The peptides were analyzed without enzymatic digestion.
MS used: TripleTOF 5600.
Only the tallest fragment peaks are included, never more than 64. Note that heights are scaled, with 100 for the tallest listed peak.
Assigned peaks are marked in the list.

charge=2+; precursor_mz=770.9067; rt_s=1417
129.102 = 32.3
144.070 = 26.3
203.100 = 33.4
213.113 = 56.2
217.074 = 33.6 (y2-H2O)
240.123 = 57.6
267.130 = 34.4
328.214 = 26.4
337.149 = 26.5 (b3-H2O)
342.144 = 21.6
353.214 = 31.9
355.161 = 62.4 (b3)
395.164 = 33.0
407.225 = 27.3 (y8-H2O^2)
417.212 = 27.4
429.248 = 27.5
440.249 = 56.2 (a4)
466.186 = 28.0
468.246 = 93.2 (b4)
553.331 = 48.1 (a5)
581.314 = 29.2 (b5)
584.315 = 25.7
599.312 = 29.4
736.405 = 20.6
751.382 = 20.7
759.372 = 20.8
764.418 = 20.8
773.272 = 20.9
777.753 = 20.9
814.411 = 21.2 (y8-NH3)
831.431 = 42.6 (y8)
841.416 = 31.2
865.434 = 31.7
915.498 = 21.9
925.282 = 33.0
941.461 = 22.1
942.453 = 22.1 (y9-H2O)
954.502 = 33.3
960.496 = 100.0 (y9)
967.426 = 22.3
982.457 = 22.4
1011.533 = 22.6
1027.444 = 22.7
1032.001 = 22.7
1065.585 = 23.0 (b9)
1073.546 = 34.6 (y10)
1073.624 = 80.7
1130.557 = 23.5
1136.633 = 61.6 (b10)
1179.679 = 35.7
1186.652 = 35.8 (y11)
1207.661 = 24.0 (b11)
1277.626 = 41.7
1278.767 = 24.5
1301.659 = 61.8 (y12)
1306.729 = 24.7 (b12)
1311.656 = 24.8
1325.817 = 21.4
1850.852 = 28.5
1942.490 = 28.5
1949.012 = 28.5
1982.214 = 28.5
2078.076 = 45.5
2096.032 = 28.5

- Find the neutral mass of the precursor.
  Mass (neutral) 1539.799 Da, computed as (m/z − 1.00728) × 2.

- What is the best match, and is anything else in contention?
  [Gln->pyro-Glu]-QKDILEQARAAVDT 0.99

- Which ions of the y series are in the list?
  y8, y9, y10, y11 and y12.

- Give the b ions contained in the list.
  b3, b4, b5, b9, b10, b11 and b12.